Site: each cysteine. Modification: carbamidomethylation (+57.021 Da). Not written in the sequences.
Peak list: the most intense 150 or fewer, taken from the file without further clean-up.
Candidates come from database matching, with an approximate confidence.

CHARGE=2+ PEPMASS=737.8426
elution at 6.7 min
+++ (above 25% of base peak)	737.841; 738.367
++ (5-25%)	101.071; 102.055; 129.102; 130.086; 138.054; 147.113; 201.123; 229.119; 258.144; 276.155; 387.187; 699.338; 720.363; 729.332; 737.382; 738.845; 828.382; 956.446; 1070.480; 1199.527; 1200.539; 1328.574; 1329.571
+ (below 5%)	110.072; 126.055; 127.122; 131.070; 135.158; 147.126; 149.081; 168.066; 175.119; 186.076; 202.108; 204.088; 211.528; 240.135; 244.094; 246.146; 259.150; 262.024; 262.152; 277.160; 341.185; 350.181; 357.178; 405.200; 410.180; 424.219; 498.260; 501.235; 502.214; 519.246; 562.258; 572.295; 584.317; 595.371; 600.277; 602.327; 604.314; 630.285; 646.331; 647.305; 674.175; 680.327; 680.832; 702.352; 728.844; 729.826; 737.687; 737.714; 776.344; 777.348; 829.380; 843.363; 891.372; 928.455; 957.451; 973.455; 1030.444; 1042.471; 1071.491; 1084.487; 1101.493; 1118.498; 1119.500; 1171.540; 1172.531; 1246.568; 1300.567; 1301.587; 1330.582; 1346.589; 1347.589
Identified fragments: 101.071 -> imm Q | 102.055 -> imm E | 129.102 -> y1-H2O | 130.086 -> y1-NH3 | 147.113 -> y1 | 201.123 -> a2 | 229.119 -> b2 | 244.094 -> internal NE | 258.144 -> y2-H2O | 259.150 -> y2-H2O+i | 276.155 -> y2 | 277.160 -> y2+i | 350.181 -> b6^2 | 357.178 -> b3 | 387.187 -> y3-H2O | 405.200 -> y3 | 501.235 -> y4-H2O | 502.214 -> y4-NH3 | 519.246 -> y4 | 584.317 -> b5 | 600.277 -> b10^2 | 630.285 -> y5-NH3 | 647.305 -> y5 | 680.327 -> y11^2 | 680.832 -> y11^2+i | 699.338 -> b6 | 728.844 -> precursor-H2O^2 | 729.332 -> precursor-NH3^2 | 737.841 -> precursor^2 | 776.344 -> y6 | 777.348 -> y6+i | 828.382 -> b7 | 829.380 -> b7+i | 891.372 -> y7 | 928.455 -> a8 | 956.446 -> b8 | 957.451 -> b8+i | 1030.444 -> y8-NH3 | 1070.480 -> b9 | 1071.491 -> b9+i | 1101.493 -> y9-NH3 | 1118.498 -> y9 | 1119.500 -> y9+i | 1171.540 -> a10 | 1199.527 -> b10 | 1200.539 -> b10+i | 1246.568 -> y10 | 1328.574 -> b11 | 1329.571 -> b11+i | 1330.582 -> b11+2i
What it could be:
- DLQARDEQNEEK, 99%
Mods: none | Molecular formula: C58H95N19O26 | Calculated monoisotopic mass: 1473.6696 Da | Precursor error: +0.7 ppm | Share of listed intensity explained: 60% | Source protein: Myosin-11 (Myh11, O08638) | Location: 1579-1590 | Species: Mus musculus | Residues whose order the peaks leave open: A4-R5

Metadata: The sample was taken from Mus musculus. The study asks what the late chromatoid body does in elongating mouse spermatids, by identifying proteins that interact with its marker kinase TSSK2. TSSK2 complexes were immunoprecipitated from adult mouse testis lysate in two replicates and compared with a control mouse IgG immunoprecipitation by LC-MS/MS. Recorded for this sample: strain: C57BL/6; material: testis lysate; treatment: anti-TSSK2 immunoprecipitation; extract: co-immunoprecipitation on Protein G beads. Proteins were digested with trypsin. Peptides were fragmented with HCD and the spectra were recorded on Q Exactive HF.